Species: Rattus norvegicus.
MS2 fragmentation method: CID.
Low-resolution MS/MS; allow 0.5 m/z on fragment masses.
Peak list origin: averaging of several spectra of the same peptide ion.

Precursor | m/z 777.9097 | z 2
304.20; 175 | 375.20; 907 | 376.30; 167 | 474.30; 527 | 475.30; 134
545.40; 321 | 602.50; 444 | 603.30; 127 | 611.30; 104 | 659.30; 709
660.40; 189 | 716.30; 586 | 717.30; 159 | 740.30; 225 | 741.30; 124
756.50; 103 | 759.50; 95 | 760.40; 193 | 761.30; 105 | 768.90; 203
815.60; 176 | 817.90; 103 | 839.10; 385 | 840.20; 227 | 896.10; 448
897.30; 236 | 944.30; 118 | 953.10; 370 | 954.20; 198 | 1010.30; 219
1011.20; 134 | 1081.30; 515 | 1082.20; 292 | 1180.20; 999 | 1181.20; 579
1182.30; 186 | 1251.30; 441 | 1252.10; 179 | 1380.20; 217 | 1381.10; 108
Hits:
#1 (+42.01)-AAVVEVEVGGGAVAER (prob. 0.99)
Mods: acetylation on the N-terminus
Calculated monoisotopic mass: 1553.8049 Da
Bonds covered: 9 of 15
Fragment annotation:
y3+: 375.20
y7+: 659.30
y8+: 716.30
y4+: 474.30
b12+: 1081.30
y6+: 602.50
y5+: 545.40
b12+ isotope: 1082.20
b7+: 740.30
b11+: 1010.30
precursor-H2O++: 768.90
y7+ isotope: 660.40
y9+: 815.60
y2+: 304.20
y3+ isotope: 376.30
y8+ isotope: 717.30
b11+ isotope: 1011.20
y4+ isotope: 475.30
b7+ isotope: 741.30
y10+: 944.30
b6+: 611.30